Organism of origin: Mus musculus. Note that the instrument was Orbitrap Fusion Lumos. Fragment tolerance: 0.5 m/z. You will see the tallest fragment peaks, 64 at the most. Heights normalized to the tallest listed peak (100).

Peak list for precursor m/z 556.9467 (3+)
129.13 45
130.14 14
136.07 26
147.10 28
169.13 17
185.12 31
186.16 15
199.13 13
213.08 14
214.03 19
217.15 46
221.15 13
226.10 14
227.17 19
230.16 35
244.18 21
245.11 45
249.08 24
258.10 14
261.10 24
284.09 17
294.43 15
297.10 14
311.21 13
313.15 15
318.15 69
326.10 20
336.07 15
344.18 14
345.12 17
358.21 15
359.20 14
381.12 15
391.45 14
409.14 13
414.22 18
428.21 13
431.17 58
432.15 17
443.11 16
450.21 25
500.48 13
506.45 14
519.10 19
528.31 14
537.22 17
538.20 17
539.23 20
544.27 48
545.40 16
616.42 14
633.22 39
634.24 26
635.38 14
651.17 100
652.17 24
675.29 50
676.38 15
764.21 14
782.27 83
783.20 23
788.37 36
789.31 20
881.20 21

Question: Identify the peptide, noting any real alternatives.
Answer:
1) [Ammonia-loss]-QHSNSNMVIMLIGNK [0.99]

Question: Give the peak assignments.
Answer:
b(6) 651.17
b(7) 782.27
y(3) 318.15
y(4) 431.17
y(6) 675.29
y(5) 544.27
y(1)-H2O 129.13
b(6)-H2O 633.22
y(7) 788.37
y(1) 147.10
b(4) 450.21
y(2) 261.10
b(2) 249.08
b(6) isotope 652.17
b(7) isotope 783.20
b(8) 881.20
y(7) isotope 789.31
b(6)++ 326.10
b(5)-H2O 519.10
y(4)-NH3 414.22
b(5) 537.22
y(5) isotope 545.40
b(3) 336.07
b(7)-H2O 764.21

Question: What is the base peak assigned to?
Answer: The peak at m/z 651.17 is b(6): the first 6 residues (QHSNSN), charge 1+.

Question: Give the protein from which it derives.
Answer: Ras-related protein Rab-2A (Rab2a, P53994), residues 106 to 120.

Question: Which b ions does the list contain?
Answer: b2, b3, b4, b5, b6, b7 and b8.

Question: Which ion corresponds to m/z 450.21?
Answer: Peak at m/z 450.21, assigned b(4): the first 4 residues (QHSN), charge 1+.